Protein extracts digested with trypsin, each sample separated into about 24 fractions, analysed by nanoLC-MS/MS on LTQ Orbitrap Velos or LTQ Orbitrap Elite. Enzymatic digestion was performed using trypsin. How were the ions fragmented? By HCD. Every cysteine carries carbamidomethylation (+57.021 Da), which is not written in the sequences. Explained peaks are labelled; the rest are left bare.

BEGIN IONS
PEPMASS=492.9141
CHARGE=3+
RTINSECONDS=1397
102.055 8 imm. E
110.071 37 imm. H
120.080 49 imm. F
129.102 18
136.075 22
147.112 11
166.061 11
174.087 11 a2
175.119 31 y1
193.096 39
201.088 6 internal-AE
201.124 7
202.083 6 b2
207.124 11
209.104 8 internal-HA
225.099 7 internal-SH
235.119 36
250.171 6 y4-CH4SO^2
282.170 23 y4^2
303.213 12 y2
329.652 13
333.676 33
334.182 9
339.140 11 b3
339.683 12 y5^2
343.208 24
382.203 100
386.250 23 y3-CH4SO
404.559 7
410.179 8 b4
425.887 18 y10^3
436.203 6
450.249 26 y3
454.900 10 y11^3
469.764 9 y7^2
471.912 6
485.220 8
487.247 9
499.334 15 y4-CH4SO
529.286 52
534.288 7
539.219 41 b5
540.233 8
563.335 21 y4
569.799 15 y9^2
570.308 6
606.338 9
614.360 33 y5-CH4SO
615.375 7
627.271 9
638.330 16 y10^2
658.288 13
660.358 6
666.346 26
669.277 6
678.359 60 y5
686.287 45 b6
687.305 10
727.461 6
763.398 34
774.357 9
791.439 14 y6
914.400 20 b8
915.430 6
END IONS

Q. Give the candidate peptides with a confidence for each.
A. NSHAEFLDIM[+15.9949]KR
Conf.: 99%